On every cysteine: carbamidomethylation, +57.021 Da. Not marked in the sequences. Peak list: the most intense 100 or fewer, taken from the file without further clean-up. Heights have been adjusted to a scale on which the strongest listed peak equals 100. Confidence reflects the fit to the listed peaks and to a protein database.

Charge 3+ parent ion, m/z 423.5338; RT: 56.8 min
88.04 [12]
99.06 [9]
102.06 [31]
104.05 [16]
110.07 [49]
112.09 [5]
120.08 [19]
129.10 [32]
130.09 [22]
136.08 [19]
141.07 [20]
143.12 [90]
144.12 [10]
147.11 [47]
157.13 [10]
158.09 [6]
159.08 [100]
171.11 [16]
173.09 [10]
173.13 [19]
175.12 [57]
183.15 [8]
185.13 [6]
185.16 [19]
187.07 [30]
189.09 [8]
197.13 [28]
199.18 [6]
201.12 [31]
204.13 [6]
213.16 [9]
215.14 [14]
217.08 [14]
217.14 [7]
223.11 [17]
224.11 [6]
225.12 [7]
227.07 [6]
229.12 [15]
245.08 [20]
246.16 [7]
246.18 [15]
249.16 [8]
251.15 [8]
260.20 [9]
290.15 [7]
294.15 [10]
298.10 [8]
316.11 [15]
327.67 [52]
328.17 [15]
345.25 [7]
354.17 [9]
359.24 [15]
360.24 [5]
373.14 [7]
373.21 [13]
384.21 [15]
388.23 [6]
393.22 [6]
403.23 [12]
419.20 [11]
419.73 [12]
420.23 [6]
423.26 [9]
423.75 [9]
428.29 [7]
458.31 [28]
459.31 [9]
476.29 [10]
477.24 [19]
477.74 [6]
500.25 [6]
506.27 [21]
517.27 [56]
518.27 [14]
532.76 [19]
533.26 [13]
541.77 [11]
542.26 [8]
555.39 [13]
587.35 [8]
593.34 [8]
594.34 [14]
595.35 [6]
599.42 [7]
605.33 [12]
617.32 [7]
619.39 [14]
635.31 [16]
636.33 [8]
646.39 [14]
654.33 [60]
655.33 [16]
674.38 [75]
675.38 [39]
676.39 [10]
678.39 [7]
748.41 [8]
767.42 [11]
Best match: DAEDALHNLDR (99%)
Modifications: none
Formula: C51H81N17O21
Calculated mass: 1267.5793 Da
Error: +0.2 ppm
Protein: Serine/arginine-rich splicing factor 10 (Srsf10, Q9R0U0)
Position in protein: 63-73
Stretches of unproven order: D1-A2
Fragment ions:
mz,ion
175.12,y1
290.15,y2
403.23,y3
517.27,y4
654.33,y5
327.67,y5 2+
767.42,y6
384.21,y6 2+
419.73,y7 2+
477.24,y8 2+
541.77,y9 2+
187.07,b2
316.11,b3
158.09,y1-NH3
500.25,y4-NH3
532.76,y9-H2O 2+
298.10,b3-H2O
88.04,a1
159.08,a2
102.06,E immonium
110.07,H immonium
112.09,R-NH3 immonium
328.17,y5 2+ isotope
420.23,y7 2+ isotope
477.74,y8 2+ isotope
518.27,y4 isotope
533.26,y9-H2O 2+ isotope
542.26,y9 2+ isotope
655.33,y5 isotope

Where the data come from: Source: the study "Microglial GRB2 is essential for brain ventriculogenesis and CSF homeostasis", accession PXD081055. The material is from Mus musculus. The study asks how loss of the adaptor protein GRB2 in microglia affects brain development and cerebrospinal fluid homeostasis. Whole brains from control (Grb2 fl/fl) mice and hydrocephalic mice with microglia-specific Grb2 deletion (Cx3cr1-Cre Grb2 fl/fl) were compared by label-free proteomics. The sample: material: whole brain; genotype: wild type (Grb2 fl/fl control). Enzyme used for proteolysis: trypsin. Instrument: Q Exactive Plus, HCD.